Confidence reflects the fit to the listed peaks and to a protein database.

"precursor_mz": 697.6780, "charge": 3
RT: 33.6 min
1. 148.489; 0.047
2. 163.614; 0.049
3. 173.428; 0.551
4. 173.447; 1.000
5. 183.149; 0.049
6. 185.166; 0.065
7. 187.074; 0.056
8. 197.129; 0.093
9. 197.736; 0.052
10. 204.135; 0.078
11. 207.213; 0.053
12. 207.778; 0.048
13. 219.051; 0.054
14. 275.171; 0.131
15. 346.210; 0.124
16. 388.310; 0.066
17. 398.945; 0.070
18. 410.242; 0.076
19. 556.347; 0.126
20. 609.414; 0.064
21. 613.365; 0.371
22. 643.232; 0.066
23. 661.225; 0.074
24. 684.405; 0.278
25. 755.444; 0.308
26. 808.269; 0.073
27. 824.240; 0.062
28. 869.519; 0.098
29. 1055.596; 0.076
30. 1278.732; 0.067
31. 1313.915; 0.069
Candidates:
- DGYGNNGM[Oxidation]LVDALAAGPLAAGK [0.90]
Mods: oxidation on M8
Chemical formula: C89H143N25O31S
Matched intensity: 36%
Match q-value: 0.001
Source protein: Cell wall binding protein cwp2 (cwp2, Q183M5)
Organism: Clostridioides difficile
Residues whose order the peaks leave open: D1-L13, P17-L18, G21-K22
Fragment annotation: y2 204.135 | y3 275.171 | y4 346.210 | y6 556.347 | y7 613.365 | y8 684.405 | y9 755.444 | b7-NH3 661.225 | PLAAG internal 410.242

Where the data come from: The origin of the sample is Clostridioides difficile 630. Enzyme: trypsin. Instrument: Orbitrap Fusion (fragmentation by HCD).